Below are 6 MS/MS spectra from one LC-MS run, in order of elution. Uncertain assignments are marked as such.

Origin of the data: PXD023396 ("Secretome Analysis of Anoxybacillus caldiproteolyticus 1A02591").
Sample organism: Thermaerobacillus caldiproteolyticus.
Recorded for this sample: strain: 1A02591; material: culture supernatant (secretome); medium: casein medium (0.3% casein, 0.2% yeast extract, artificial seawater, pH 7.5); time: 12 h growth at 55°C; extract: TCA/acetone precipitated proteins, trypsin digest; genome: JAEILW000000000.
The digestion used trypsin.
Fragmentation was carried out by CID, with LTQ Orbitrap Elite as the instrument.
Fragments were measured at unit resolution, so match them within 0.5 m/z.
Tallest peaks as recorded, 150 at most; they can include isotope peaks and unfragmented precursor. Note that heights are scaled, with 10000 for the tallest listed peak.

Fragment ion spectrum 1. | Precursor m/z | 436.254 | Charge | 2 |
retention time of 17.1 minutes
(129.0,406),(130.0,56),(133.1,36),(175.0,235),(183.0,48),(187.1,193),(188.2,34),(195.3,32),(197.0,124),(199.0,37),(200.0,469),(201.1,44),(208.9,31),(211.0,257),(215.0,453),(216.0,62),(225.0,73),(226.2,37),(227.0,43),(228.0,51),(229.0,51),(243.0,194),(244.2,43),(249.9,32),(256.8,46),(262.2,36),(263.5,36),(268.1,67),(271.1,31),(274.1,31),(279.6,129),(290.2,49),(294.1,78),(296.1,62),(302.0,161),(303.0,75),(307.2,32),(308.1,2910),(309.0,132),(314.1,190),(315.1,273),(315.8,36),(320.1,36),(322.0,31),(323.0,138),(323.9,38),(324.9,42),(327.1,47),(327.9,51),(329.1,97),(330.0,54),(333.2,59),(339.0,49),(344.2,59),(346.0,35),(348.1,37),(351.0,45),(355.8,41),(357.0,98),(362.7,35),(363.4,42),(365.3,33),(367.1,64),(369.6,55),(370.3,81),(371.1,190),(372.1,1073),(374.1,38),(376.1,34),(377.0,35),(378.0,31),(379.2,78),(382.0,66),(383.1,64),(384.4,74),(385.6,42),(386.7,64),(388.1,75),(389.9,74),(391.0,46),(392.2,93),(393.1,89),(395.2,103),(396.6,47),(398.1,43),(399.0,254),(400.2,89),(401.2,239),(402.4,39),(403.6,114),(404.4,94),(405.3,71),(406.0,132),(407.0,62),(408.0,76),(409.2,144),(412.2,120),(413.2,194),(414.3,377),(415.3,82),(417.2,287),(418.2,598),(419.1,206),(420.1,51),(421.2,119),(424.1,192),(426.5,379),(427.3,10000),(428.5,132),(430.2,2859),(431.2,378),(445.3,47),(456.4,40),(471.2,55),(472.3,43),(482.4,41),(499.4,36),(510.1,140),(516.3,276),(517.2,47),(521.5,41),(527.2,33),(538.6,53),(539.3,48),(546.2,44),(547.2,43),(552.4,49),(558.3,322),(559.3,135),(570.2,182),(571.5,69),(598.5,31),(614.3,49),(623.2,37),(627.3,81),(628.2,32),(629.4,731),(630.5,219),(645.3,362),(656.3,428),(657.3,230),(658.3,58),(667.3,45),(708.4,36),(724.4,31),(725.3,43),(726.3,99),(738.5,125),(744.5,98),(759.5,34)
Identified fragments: 175.0 (y1 +R) | 430.2 (y4 +PAS) | 558.3 (y5 +K) | 629.4 (y6 +A) | 372.1 (y7(2+) +L) | 215.0 (a2) | 427.3 (precursor-H2O(2+)) | 431.2 (y4 isotope) | 559.3 (y5 isotope) | 630.5 (y6 isotope)
Interpretation: ELAKPASR, 85%
PTMs: none; Theoretical neutral mass: 870.4923 Da

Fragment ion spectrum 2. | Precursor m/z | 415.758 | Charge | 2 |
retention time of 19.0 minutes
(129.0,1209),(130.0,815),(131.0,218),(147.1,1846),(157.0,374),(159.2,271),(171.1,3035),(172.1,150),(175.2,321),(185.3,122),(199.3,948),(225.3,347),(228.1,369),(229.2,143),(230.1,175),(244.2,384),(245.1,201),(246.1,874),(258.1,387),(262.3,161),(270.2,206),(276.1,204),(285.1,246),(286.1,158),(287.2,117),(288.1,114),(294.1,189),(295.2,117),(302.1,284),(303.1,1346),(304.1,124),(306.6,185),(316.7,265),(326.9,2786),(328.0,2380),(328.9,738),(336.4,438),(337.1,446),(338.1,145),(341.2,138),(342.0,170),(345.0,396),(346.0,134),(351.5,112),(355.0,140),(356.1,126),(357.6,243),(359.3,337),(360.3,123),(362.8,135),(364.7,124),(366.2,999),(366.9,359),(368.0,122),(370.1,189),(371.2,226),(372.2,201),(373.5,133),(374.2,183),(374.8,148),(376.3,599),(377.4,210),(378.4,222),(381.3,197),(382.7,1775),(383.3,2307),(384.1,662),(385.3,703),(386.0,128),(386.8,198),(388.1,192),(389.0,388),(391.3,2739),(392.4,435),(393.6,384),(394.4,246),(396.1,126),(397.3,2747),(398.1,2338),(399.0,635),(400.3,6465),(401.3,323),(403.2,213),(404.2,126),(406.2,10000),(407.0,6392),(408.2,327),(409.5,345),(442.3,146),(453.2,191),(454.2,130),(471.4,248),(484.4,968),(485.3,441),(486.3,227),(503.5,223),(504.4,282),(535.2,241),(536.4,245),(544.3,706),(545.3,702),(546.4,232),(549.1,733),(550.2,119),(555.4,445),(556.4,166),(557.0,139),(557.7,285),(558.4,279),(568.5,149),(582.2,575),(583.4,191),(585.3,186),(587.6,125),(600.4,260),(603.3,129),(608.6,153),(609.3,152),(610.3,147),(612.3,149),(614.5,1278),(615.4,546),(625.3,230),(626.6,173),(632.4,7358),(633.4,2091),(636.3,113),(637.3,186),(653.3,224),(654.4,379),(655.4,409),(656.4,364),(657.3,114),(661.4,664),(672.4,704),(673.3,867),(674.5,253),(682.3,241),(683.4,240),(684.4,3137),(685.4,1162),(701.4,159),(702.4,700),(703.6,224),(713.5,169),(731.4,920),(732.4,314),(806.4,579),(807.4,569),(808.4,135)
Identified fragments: 147.1 (y1 +K) | 276.1 (y2 +E) | 632.4 (y5 +SRL) | 731.4 (y6 +V) | 366.2 (y6(2+)) | 199.3 (b2 +VV) | 555.4 (b5 +SRL) | 684.4 (b6 +E) | 129.0 (y1-H2O) | 371.2 (y3-H2O) | 614.5 (y5-H2O) | 171.1 (a2) | 556.4 (b5 isotope) | 633.4 (y5 isotope) | 685.4 (b6 isotope) | 732.4 (y6 isotope)
Interpretation: VVSRLEK, 95%
PTMs: none; Theoretical neutral mass: 829.5022 Da

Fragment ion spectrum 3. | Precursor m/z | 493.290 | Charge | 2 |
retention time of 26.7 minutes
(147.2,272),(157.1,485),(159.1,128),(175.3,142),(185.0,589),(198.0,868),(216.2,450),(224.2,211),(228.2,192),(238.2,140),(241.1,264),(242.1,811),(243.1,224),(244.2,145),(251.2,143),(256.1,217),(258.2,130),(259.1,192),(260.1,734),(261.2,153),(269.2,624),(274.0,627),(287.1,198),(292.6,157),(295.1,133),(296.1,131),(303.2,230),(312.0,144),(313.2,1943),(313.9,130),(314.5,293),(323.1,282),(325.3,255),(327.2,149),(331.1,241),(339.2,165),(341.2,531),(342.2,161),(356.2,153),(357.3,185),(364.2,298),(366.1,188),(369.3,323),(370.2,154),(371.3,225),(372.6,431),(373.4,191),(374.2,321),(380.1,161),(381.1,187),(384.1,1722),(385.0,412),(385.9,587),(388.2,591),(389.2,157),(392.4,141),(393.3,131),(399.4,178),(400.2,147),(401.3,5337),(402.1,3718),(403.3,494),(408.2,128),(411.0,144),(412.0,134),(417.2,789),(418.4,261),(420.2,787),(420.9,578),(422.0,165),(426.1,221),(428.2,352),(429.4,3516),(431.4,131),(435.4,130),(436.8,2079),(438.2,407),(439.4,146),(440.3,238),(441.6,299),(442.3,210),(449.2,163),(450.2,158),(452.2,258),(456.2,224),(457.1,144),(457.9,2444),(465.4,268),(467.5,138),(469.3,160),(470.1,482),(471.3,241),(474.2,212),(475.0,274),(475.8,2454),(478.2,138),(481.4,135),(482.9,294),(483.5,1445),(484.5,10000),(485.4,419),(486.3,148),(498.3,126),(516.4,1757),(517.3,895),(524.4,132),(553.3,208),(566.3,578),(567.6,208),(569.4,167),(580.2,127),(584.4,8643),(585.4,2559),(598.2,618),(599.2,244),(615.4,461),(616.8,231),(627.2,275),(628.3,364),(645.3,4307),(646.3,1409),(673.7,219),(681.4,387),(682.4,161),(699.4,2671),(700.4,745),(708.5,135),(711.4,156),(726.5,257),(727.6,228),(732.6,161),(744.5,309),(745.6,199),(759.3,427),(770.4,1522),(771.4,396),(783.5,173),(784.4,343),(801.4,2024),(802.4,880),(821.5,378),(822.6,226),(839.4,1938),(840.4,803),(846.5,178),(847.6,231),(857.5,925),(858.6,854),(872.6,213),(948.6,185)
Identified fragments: 147.2 (y1 +K) | 260.1 (y2 +I) | 388.2 (y3 +K) | 584.4 (y5 +PV) | 699.4 (y6 +D) | 770.4 (y7 +A) | 857.5 (y8 +S) | 429.4 (y8(2+)) | 457.9 (y9(2+) +G) | 598.2 (b7) | 839.4 (b9 +KI) | 242.1 (y2-H2O) | 371.3 (y3-NH3) | 681.4 (y6-H2O) | 198.0 (b3-H2O) | 384.1 (b5-H2O) | 821.5 (b9-H2O) | 484.5 (precursor-H2O(2+)) | 385.0 (b5-H2O isotope) | 389.2 (y3 isotope) | 585.4 (y5 isotope) | 599.2 (b7 isotope) | 700.4 (y6 isotope) | 771.4 (y7 isotope) | 822.6 (b9-H2O isotope)
Interpretation: AGSADPVKIK, 90%
PTMs: none; Theoretical neutral mass: 984.5604 Da

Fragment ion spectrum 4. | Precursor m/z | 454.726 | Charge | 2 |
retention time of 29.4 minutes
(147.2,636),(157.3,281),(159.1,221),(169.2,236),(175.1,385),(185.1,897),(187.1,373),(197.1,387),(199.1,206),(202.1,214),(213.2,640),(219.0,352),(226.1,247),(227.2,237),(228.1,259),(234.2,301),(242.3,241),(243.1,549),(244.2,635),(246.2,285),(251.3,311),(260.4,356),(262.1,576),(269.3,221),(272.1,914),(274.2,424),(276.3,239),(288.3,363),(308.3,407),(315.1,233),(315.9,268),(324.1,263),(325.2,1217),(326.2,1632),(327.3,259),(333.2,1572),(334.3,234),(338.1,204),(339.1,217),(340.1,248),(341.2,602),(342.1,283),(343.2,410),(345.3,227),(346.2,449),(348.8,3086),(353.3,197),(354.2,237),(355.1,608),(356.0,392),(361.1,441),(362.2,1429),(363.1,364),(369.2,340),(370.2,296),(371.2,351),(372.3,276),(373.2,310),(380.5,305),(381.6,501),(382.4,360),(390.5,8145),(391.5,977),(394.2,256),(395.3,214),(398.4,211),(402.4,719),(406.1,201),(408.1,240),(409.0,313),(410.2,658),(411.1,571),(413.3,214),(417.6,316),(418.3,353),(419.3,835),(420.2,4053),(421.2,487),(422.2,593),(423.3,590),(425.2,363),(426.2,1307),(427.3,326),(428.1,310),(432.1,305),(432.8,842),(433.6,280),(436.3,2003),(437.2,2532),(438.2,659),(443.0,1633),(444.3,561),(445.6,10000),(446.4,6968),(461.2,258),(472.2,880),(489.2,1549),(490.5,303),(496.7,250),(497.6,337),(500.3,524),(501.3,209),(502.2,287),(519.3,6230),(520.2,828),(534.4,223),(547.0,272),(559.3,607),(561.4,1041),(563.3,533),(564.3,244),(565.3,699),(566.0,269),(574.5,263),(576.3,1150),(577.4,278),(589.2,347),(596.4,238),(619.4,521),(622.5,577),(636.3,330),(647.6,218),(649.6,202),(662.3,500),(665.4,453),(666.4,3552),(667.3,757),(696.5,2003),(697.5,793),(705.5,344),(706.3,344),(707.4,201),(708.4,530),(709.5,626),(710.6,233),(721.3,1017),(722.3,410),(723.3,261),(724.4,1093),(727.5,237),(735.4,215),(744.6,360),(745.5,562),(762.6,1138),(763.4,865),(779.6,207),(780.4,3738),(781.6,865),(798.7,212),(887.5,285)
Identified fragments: 333.2 (y3 +GEK) | 420.2 (y4 +S) | 519.3 (y5 +V) | 666.4 (y6 +F) | 780.4 (y7 +N) | 426.2 (y8(2+) +A) | 489.2 (b5) | 576.3 (b6 +S) | 226.1 (b3-NH3) | 373.2 (b4-NH3) | 472.2 (b5-NH3) | 559.3 (b6-NH3) | 362.2 (a4) | 445.6 (precursor-H2O(2+)) | 421.2 (y4 isotope) | 520.2 (y5 isotope) | 577.4 (b6 isotope) | 667.3 (y6 isotope) | 781.6 (y7 isotope)
Interpretation: GANFVSGEK, 95%
PTMs: none; Theoretical neutral mass: 907.4399 Da

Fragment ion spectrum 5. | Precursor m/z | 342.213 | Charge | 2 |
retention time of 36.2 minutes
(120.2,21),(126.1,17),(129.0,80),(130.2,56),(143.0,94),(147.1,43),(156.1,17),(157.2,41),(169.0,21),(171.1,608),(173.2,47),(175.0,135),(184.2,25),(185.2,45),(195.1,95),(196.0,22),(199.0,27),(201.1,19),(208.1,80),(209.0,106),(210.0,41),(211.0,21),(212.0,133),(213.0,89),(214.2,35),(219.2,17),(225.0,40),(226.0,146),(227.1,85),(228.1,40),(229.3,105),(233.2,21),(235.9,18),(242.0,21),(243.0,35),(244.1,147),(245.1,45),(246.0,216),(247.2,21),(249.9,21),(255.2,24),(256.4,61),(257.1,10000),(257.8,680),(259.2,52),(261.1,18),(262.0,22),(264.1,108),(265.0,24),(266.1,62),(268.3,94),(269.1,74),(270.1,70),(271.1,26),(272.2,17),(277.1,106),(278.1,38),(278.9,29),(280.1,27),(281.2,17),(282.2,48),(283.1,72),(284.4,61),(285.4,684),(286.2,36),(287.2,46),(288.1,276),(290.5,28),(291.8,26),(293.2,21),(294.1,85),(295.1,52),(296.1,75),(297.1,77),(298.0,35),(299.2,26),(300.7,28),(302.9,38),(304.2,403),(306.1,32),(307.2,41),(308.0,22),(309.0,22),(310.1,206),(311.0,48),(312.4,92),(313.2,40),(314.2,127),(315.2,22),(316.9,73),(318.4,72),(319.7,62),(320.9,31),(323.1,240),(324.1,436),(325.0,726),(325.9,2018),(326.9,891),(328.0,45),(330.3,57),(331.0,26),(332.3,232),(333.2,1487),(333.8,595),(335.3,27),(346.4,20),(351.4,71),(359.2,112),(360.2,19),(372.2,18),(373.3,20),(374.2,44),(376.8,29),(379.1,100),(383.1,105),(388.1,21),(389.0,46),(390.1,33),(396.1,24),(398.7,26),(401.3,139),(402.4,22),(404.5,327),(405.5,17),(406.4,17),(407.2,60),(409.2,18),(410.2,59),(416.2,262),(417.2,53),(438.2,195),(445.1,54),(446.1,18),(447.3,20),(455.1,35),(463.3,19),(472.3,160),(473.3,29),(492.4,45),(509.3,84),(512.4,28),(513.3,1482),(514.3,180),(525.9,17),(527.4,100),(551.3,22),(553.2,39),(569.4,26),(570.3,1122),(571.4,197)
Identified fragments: no ion series assigned
Interpretation: none found

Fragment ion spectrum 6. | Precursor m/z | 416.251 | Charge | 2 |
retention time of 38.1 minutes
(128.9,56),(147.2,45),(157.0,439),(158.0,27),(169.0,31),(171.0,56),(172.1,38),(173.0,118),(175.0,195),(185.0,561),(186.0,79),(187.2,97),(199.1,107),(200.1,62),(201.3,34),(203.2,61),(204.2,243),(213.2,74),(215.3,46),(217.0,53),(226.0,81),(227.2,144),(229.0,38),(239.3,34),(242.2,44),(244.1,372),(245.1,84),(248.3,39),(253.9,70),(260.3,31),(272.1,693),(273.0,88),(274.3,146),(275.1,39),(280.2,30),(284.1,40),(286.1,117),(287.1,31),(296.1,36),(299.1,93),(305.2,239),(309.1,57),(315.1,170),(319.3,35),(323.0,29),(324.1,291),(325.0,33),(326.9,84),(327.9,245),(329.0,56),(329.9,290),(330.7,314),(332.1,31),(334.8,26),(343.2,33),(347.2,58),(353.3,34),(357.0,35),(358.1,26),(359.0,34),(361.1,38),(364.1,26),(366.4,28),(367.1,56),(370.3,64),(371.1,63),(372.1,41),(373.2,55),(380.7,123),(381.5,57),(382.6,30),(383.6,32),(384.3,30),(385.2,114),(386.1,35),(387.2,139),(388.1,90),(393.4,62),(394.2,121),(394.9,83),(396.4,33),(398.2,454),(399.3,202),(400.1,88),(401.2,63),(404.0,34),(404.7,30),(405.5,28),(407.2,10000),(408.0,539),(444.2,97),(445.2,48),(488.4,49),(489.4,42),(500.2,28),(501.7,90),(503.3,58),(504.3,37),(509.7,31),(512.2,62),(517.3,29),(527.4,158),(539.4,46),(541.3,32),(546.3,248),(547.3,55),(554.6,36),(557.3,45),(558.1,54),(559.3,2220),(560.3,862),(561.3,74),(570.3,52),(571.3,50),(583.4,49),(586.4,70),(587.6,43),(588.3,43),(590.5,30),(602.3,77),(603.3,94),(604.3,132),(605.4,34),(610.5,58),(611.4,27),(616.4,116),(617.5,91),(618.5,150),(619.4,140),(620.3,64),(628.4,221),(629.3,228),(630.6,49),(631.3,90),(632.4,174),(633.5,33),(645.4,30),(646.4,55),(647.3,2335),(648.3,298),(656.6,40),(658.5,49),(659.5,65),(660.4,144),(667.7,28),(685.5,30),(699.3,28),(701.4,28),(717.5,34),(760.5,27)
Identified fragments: 204.2 (y2 +GK) | 305.2 (y3 +T) | 546.3 (y5 +QL) | 647.3 (y6 +T) | 185.0 (b2 +AL) | 628.4 (b6) | 629.3 (y6-H2O) | 157.0 (a2) | 407.2 (precursor-H2O(2+)) | 547.3 (y5 isotope) | 648.3 (y6 isotope)
Interpretation: ALTQLTGK, 80%